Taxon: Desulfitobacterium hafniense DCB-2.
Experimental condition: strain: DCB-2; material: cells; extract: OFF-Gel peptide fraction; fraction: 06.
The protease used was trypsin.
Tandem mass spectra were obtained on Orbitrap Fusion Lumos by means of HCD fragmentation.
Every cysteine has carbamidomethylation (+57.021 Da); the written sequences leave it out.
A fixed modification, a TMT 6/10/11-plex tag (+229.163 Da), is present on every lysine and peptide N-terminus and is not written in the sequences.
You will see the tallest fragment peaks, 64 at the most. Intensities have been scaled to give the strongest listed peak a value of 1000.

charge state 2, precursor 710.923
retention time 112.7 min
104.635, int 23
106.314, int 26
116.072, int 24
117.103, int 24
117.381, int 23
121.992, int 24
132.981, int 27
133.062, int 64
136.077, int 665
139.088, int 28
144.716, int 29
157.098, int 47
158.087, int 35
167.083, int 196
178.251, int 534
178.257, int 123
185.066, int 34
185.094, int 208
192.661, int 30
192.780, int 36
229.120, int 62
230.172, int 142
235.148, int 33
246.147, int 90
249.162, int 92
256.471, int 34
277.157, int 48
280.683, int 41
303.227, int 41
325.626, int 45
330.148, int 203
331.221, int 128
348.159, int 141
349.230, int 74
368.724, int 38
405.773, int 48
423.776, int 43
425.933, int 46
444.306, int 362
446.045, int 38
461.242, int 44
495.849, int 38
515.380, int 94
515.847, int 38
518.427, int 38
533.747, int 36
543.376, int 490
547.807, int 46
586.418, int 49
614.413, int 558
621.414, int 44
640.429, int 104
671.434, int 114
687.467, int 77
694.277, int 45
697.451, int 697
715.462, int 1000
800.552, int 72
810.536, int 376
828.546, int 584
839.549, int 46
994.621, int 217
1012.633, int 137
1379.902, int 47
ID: TLVATLPSYLN, high
Modified residues: only the fixed ones; Chemical formula: C63[13C]4H110N13[15N]O19; Share of listed intensity explained: 77%; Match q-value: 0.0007; From protein: Protein translocase subunit SecA (secA, Q24MT3); Location: 106-116; Termini: one end was not made by the enzyme; Residues the ladder does not order: P7-S8
Identified fragments:
104.635, int 23 <unassigned>
106.314, int 26 <unassigned>
116.072, int 24 <unassigned>
117.103, int 24 <unassigned>
117.381, int 23 <unassigned>
121.992, int 24 <unassigned>
132.981, int 27 <unassigned>
133.062, int 64 <y1+>
136.077, int 665 <immonium Y>
139.088, int 28 <unassigned>
144.716, int 29 <unassigned>
157.098, int 47 <PS-CO internal>
158.087, int 35 <unassigned>
167.083, int 196 <PS-H2O internal>
178.251, int 534 <unassigned>
178.257, int 123 <unassigned>
185.066, int 34 <unassigned>
185.094, int 208 <PS internal>
192.661, int 30 <unassigned>
192.780, int 36 <unassigned>
229.120, int 62 <y2-NH3+>
230.172, int 142 <cleaved tag>
235.148, int 33 <unassigned>
246.147, int 90 <y2+>
249.162, int 92 <YL-CO internal>
256.471, int 34 <unassigned>
277.157, int 48 <YL internal>
280.683, int 41 <unassigned>
303.227, int 41 <a1+>
325.626, int 45 <unassigned>
330.148, int 203 <PSY-H2O internal>
331.221, int 128 <b1+>
348.159, int 141 <PSY internal>
349.230, int 74 <unassigned>
368.724, int 38 <unassigned>
405.773, int 48 <unassigned>
423.776, int 43 <unassigned>
425.933, int 46 <unassigned>
444.306, int 362 <b2+>
446.045, int 38 <unassigned>
461.242, int 44 <LPSY internal>
495.849, int 38 <unassigned>
515.380, int 94 <a3+>
515.847, int 38 <unassigned>
518.427, int 38 <unassigned>
533.747, int 36 <unassigned>
543.376, int 490 <b3+>
547.807, int 46 <unassigned>
586.418, int 49 <a4+>
614.413, int 558 <b4+>
621.414, int 44 <unassigned>
640.429, int 104 <unassigned>
671.434, int 114 <unassigned>
687.467, int 77 <a5+>
694.277, int 45 <unassigned>
697.451, int 697 <b5-H2O+>
715.462, int 1000 <b5+>
800.552, int 72 <a6+>
810.536, int 376 <b6-H2O+>
828.546, int 584 <b6+>
839.549, int 46 <unassigned>
994.621, int 217 <b8-H2O+>
1012.633, int 137 <b8+>
1379.902, int 47 <unassigned>